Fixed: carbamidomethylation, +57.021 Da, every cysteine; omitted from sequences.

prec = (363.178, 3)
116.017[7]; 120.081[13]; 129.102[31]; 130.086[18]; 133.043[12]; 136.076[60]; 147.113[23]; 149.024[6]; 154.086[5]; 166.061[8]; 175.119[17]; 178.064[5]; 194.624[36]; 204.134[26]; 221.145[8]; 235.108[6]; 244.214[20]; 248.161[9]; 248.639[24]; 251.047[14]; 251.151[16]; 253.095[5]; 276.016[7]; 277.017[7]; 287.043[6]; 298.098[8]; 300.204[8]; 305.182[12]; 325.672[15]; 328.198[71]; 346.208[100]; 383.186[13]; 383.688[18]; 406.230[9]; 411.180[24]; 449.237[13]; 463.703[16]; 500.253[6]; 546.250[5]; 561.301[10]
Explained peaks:
129.10 y1-H2O
204.13 y2
411.18 b3
147.11 y1
130.09 y1-NH3
251.15 b2
383.19 a3
449.24 y5
133.04 Imm-C(cam)
305.18 y3
546.25 y6-H2O
Match: IHCLDGSTGK
Chance of being right: 0.99
PTMs: only the fixed ones; Elemental formula: C44H74N14O16S; Monoisotopic mass: 1086.5128 Da; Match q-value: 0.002; Protein match: Uncharacterized protein (EHI_049950, C4LUJ3); Residues the ladder does not order: I1-H2, L4-D5, G6-S7

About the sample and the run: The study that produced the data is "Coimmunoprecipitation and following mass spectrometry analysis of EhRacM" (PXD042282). Sample species: Entamoeba histolytica HM-1:IMSS. Sample details: strain: HM-1:IMSS; material: trophozoites; genotype: empty vector (pEhEx-HA mock); treatment: DSP crosslinking; medium: BIS medium; extract: anti-HA co-immunoprecipitation eluate. The proteins were cleaved with trypsin. Instrument | Orbitrap Fusion Lumos.